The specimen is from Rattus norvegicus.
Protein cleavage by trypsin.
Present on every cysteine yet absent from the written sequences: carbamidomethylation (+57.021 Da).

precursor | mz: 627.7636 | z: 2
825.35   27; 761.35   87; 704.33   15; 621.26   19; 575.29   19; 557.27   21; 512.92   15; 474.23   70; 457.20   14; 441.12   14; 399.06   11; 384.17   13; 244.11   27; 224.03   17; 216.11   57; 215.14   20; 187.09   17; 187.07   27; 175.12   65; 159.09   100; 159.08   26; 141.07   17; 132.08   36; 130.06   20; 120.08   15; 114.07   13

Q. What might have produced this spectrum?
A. GEGWGFM(ox)PSDR - 99%

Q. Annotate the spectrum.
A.
175.12	y(1)
474.23	y(4)
621.26	y(5)
825.35	y(7)
187.07	b(2)
457.20	y(4)-NH3
557.27	y(5)-CH4SO
704.33	y(6)-CH4SO
761.35	y(7)-CH4SO
159.08	a(2)
216.11	int GW-CO
244.11	int GW
120.08	imm(F)
159.09	imm(W)

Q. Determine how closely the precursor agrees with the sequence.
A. m/z calculated: 627.7640. Resulting error: -0.7 ppm.